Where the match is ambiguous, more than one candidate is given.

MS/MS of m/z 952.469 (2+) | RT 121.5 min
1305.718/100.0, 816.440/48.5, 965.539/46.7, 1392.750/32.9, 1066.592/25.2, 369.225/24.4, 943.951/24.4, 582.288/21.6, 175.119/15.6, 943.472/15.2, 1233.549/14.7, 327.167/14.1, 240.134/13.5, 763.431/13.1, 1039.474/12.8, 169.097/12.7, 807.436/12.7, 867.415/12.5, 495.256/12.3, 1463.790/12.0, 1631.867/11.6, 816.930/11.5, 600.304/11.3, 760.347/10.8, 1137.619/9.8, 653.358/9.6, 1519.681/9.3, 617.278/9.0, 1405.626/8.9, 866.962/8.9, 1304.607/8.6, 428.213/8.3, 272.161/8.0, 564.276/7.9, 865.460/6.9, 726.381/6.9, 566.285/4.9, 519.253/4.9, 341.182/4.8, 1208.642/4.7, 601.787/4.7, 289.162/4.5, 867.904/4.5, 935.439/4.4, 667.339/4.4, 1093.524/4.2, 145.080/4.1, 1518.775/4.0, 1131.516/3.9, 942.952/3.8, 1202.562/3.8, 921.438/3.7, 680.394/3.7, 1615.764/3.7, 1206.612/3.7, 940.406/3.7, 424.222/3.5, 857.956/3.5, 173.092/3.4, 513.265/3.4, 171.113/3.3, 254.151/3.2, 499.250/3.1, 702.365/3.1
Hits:
  GITINTAH(+57.02)VEYETENR (fairly confident)
Theoretical neutral mass: 1902.9072 Da
Share of listed intensity explained: 26%
Backbone bonds with an ion: 11 of 15
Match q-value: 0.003
Measured neutral mass: 1902.923 Da
Order taken from the database: G1-I2, E10-E12, T13-E14
Peak annotations:
175.119 y1+
289.162 y2+
519.253 y4+
940.406 y7+
1039.474 y8+
1233.549 y9+
617.278 y9++
1304.607 y10+
1405.626 y11+
1519.681 y12+
760.347 y12++
867.415 y14++
171.113 b2+
272.161 b3+
865.460 b8+
1615.764 b14+
254.151 b3-H2O+
653.358 b7-H2O+
424.222 b8-H2O++
943.472 precursor-H2O++
943.951 precursor-NH3++

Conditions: The digesting enzyme was trypsin. Which instrument and fragmentation? Q Exactive and HCD.